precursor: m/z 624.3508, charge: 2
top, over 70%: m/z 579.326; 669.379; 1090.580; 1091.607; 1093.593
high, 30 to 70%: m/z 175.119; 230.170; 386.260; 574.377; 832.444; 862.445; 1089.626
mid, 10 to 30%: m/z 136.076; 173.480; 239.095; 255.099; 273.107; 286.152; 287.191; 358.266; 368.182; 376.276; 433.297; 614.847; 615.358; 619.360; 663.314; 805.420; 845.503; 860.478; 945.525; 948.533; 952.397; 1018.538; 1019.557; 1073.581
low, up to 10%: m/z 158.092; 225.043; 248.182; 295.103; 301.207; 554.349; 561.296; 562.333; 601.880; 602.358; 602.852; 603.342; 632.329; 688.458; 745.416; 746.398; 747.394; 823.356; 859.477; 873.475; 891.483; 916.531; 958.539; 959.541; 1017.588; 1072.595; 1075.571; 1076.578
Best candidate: (+229.16)-GVPADYLQR
Estimated confidence: almost certain
Modifications: a TMT 6/10/11-plex tag on the N-terminus
Elemental formula: C53[13C]4H91N14[15N]O16
Mass error: -0.2 ppm
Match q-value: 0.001
Source protein: phenylalanine--tRNA ligase (CHLRE_09g389430v5, A8J168)
Residues whose order the peaks leave open: P3-A4
Peaks accounted for: 175.119 y1 | 579.326 y4 | 862.445 y7 | 287.191 b1 | 386.260 b2 | 554.349 b4 | 669.379 b5 | 832.444 b6 | 945.525 b7 | 1073.581 b8 | 158.092 y1-NH3 | 286.152 y2-NH3 | 358.266 a2 | 136.076 Y immonium | 230.170 whole tag

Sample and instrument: The material is from Chlamydomonas reinhardtii. Recorded for this sample: material: extracellular vesicles from culture medium. Enzymatic digestion was performed using trypsin. Acquisition details: instrument Orbitrap Fusion, fragmentation HCD.